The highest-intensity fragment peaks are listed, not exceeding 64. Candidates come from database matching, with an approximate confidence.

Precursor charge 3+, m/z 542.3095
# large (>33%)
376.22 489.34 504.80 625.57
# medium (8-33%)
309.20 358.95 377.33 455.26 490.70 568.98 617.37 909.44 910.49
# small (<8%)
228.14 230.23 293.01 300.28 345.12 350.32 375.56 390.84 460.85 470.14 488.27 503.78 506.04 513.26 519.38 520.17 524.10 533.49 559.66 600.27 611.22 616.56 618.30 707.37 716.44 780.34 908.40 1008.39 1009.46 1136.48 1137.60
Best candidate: [TMT6plex]-NLC[Carbamidomethyl]YEVQIK[TMT6plex] (prob. 99%)
Elemental formula: C67[13C]8H123N15[15N]2O20S | Calculated mass: 1623.9060 Da | Mass error: +0.4 ppm | Share of listed intensity explained: 87% | Backbone bonds with an ion: 5 of 8 | Taxon: Saccharomyces cerevisiae | Neutral mass: 1623.907 Da
Fragment annotation: [(625.57, "b(8)++"), (504.80, "y(6)++ or b(6)++"), (376.22, "y(1)"), (489.34, "y(2)"), (617.37, "y(3)"), (568.98, "b(7)++"), (909.44, "b(5)"), (455.26, "b(5)++"), (358.95, "y(4)++"), (309.20, "y(3)++ or b(3)++"), (910.49, "b(5) isotope"), (377.33, "y(1) isotope"), (1008.39, "b(6)"), (618.30, "y(3) isotope"), (780.34, "b(4)"), (1136.48, "b(7)"), (716.44, "y(4)"), (390.84, "b(4)++"), (1009.46, "b(6) isotope"), (1137.60, "b(7) isotope")]

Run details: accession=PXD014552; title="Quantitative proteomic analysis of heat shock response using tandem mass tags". The material is from Saccharomyces cerevisiae. Conditions of this sample: run type: fraction series; method: TMT 2-plex, multinotch SPS-MS3, Orbitrap Fusion; fraction: super-fraction 7. MS2 resolution: low (0.5 m/z tolerance).